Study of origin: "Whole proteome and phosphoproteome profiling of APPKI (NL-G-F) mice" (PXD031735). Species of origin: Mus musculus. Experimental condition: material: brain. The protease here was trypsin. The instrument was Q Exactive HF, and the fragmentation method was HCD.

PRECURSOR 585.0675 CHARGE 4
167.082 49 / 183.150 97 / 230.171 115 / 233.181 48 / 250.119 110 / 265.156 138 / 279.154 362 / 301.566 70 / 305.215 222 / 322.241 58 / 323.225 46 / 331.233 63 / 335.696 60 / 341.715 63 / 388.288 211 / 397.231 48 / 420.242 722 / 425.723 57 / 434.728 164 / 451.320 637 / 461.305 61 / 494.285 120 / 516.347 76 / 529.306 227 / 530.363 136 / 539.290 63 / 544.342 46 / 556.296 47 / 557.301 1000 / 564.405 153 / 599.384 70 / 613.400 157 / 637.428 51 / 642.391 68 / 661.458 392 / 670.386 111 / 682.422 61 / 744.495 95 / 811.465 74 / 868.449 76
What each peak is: 451.320 = y1+ +K(+304.21); 564.405 = y2+ +I; 661.458 = y3+ +P; 331.233 = y3++; 420.242 = b1+ +(+304.21)-D; 557.301 = b2+ +H; 279.154 = b2++; 670.386 = b3+ +I; 335.696 = b3++; 744.495 = y4-H3PO4+; 637.428 = y6-H3PO4++; 539.290 = b2-H2O+; 868.449 = b5-H3PO4+; 434.728 = b5-H3PO4++; 529.306 = a2+; 642.391 = a3+; 530.363 = internal PK(+304.21); 305.215 = whole tag
Candidate peptides:
1. (+304.21)-DHIES(+79.97)PK(+304.21)T(+79.97)PIK(+304.21) | 0.99
Modifications: a TMTpro tag on the N-terminus, phosphorylation on S5, a TMTpro tag on K7, phosphorylation on T8 and a TMTpro tag on K11; Molecular formula: C80[13C]21H170N18[15N]6O33P2; Precursor error: +1.9 ppm; Share of listed intensity explained: 72%; Backbone bonds with an ion: 6 of 10; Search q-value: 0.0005